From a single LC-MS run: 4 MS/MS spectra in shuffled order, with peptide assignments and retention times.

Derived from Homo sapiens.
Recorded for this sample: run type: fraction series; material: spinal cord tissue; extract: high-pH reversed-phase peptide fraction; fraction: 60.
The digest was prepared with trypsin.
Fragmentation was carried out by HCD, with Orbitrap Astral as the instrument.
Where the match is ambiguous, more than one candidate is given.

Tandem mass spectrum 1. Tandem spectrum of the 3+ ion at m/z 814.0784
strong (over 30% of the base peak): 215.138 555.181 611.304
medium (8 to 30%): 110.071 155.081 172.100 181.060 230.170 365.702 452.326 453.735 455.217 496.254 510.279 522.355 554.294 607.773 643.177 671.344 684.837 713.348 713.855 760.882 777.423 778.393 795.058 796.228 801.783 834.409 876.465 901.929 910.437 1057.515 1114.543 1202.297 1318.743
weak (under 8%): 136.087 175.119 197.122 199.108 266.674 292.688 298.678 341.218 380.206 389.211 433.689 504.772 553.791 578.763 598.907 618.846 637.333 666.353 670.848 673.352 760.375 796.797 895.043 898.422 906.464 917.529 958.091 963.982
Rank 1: [+304.2071]-TFSHELSDFGLESTAGEIPV (99%)
Peak annotations: immonium H (110.071) | y2 (215.138) | b4-H2O^2 (380.206) | b4^2 (389.211) | b5^2 (453.735) | b6^2 (510.279) | b7^2 (553.791) | b7^2 13C (554.294) | b8^2 (611.304) | b9^2 (684.837) | b10^2 (713.348) | b10^2 13C (713.855) | b11-H2O^2 (760.882) | b4 (777.423) | b12^2 (834.409) | b5 (906.464) | b15^2 (963.982)
Recorded at 13.7 min

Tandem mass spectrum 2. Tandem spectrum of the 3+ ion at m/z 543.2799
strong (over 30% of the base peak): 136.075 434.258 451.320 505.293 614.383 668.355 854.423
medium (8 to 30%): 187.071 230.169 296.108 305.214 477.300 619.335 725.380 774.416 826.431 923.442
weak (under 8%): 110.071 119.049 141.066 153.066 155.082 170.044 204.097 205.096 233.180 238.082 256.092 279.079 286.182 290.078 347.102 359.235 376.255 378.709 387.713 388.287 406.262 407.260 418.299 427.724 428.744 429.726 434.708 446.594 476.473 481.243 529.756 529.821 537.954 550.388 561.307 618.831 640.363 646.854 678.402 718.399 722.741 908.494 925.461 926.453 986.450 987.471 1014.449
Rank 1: [+304.2071]-EAYGEC[+57.0215]YK[+304.2071] (99%)
Peak annotations: immonium Y (136.075) | internal-GE (187.071) | internal-EC[+57.0215] (290.078) | intact tag (305.214) | internal-GEC[+57.0215] (347.102) | y3^2 (387.713) | a1 (406.262) | b1 (434.258) | y1 (451.320) | a2 (477.300) | b2 (505.293) | y2 (614.383) | a3 (640.363) | b3 (668.355) | b4 (725.380) | y3 (774.416) | a5 (826.431) | b5 (854.423) | b6 (1014.449)
Recorded at 2.7 min

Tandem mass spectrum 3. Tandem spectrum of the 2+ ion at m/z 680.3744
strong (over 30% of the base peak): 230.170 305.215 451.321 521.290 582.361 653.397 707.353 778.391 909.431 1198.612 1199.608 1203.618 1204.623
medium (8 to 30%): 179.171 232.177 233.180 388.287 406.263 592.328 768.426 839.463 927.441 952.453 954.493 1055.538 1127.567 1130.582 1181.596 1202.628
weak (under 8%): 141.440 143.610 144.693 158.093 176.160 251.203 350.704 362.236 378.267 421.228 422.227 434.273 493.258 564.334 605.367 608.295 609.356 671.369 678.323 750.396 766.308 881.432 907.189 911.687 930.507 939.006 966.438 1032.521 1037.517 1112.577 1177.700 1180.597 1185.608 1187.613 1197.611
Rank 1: [+304.2071]-TDADAMK[+304.2071] (99%)
Peak annotations: intact tag (305.215) | a1 (378.267) | b1 (406.263) | y1 (451.321) | b2 (521.290) | a3 (564.334) | y2 (582.361) | b3 (592.328) | y3 (653.397) | precursor-H2O^2 (671.369) | b4 (707.353) | a5 (750.396) | y4 (768.426) | b5 (778.391) | y5 (839.463) | a6 (881.432) | b6 (909.431) | y6 (954.493)
Recorded at 2.3 min

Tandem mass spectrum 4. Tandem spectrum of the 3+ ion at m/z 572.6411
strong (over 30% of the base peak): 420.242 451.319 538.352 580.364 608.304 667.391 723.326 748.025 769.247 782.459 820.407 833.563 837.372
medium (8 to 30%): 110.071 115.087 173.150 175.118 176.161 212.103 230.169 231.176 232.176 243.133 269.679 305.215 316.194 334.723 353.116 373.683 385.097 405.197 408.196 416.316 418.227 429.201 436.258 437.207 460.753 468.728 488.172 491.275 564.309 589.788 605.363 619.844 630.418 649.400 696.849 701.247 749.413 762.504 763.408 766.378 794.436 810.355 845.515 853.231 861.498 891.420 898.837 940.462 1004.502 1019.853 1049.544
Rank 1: [+304.2071]-MGDN[+0.9840]NVIESK[+304.2071] (95%)
Peak annotations: y2^2 (269.679) | intact tag (305.215) | b1 (436.258) | y1 (451.319) | y2 (538.352) | b3 (608.304) | y3 (667.391) | b4 (723.326) | b5 (837.372)
Recorded at 5.1 min